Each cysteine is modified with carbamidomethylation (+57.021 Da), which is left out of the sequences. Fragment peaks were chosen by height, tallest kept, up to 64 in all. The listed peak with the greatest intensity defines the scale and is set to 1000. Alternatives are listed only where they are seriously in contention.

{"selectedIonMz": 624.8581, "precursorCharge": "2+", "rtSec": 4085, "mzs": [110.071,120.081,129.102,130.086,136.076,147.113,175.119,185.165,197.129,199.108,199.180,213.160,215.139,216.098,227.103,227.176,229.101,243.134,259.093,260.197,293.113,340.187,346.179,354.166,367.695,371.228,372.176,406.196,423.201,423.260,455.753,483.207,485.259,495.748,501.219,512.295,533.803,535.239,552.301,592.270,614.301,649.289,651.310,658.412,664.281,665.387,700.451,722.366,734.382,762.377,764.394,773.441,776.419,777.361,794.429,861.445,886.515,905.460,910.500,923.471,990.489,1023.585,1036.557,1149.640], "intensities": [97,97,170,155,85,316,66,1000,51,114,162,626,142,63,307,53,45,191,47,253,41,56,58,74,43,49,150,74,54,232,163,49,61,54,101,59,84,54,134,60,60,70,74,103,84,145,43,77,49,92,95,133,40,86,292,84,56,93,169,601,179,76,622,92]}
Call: VLIEELEYLK
Probability correct: 0.99
Modified residues: none
Chemical formula: C59H97N11O18
Calculated monoisotopic mass: 1247.7013 Da
Error: +0.3 ppm
Backbone bonds with an ion: 9 of 9
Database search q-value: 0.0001
Source protein: Adenylosuccinate synthetase (purA, A0A857DMI8)
Organism: Dehalobacter restrictus
Observed mass: 1247.702 Da
Fragment ions:
y1-H2O	129.10
y1-NH3	130.09
Y immonium	136.08
y1	147.11
a2	185.17
LI-CO internal	199.18
b2	213.16
IE-CO internal	215.14
LI internal	227.18
IE internal	243.13
EE internal	259.09
y2	260.20
EY internal	293.11
IEE-H2O internal	354.17
IEE internal	372.18
LEY internal	406.20
y3	423.26
LIEE internal	485.26
EELE internal	501.22
ELEY internal	535.24
y4	552.30
y5	665.39
y6-H2O	776.42
y6	794.43
y7-H2O	905.46
y7	923.47
y8	1036.56
y9	1149.64

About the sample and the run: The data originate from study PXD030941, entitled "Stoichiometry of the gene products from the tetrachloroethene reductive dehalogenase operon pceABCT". The biological source of the sample is Dehalobacter restrictus. Cleavage enzyme: trypsin. Recorded with HCD fragmentation (instrument: Orbitrap Exploris 480).